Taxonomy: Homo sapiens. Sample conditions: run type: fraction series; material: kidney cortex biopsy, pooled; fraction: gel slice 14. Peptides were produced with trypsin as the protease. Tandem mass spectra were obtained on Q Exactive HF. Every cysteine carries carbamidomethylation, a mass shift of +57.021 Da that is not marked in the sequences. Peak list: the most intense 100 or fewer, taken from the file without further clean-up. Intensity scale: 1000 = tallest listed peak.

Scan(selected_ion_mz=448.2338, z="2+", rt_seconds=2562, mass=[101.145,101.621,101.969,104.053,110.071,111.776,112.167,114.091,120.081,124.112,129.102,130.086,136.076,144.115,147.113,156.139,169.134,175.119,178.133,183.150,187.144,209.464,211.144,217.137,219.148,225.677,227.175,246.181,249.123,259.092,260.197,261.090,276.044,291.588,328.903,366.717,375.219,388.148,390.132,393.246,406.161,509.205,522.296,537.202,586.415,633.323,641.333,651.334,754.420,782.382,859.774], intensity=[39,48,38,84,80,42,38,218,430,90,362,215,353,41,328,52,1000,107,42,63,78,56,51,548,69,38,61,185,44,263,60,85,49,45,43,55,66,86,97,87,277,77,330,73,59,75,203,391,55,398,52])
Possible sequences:
* LMEEFVK (99%)
Formula: C41H66N8O12S
Precursor mass error: +1.1 ppm
Share of listed intensity explained: 51%
Measured neutral mass: 894.453 Da
Residues whose order the peaks leave open: none
Explained peaks:
* 104.053 = imm. M
* 120.081 = imm. F
* 129.102 = y(1)-H2O
* 130.086 = y(1)-NH3
* 147.113 = y(1)
* 217.137 = a(2)
* 246.181 = y(2)
* 388.148 = EEF-H2O internal
* 390.132 = MEE internal
* 393.246 = y(3)
* 406.161 = EEF internal
* 522.296 = y(4)
* 537.202 = MEEF internal
* 633.323 = y(5)-H2O
* 651.334 = y(5)
* 782.382 = y(6)